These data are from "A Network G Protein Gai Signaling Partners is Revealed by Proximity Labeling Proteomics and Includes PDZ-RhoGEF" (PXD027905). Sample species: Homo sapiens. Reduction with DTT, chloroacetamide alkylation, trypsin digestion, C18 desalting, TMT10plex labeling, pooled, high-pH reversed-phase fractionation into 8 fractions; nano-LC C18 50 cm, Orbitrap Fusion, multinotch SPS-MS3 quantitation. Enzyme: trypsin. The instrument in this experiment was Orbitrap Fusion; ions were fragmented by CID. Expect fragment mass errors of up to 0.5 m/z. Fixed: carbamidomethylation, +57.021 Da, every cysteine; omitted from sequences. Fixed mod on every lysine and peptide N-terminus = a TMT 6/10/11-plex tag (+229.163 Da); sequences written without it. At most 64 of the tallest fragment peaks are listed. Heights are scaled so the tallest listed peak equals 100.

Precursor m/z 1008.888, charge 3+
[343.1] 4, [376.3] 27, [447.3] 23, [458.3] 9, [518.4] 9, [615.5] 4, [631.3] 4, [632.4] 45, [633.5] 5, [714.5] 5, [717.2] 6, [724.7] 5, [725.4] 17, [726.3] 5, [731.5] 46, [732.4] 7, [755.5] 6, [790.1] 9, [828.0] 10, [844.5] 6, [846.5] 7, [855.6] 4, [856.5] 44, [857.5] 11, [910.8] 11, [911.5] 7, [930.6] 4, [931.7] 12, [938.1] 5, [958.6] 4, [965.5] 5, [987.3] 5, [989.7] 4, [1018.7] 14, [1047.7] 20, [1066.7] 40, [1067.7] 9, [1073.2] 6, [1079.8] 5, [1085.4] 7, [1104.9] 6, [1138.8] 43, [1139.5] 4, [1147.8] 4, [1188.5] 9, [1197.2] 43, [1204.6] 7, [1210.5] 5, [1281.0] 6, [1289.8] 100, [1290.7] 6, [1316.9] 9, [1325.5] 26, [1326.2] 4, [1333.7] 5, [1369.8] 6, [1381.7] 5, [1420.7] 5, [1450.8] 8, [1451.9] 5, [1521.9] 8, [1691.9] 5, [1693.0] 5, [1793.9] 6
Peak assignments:
376.3  y1 +K
447.3  y2 +A
518.4  y3 +A
632.4  y4 +N
731.5  y5 +V
844.5  y6 +L
1018.7  y8 +SS
1204.6  y9 +W
1333.7  y10 +E
458.3  b2 +LD
725.4  b5 +PGL
856.5  b6 +M
1066.7  b8 +PL
1450.8  b12
1521.9  b13 +A
790.1  b14++ +G
1691.9  b15 +L
846.5  b15++
910.8  b16++ +E
1047.7  b18++ +WS
1147.8  b20++ +SL
1197.2  b21++ +V
1289.8  b23++ +NA
1325.5  b24++ +A
615.5  y4-NH3
714.5  y5-NH3
1138.8  b20-H2O++
1188.5  b21-H2O++
931.7  y7 or y16++
633.5  y4 iso1
726.3  b5 iso1
732.4  y5 iso1
857.5  b6 iso1
1067.7  b8 iso1
1451.9  b12 iso1
1693.0  b15 iso1
Shortlist: {"LDPGLMPLPDTAAGLEWSSLVNAAK": "99%"}
Elemental formula: C131[13C]8H224N30[15N]2O40S
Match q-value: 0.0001
Organism: Homo sapiens
Precursor neutral mass: 3023.642 Da
Order not shown by the fragments: L1-D2, P3-L5, P7-L8, P9-A12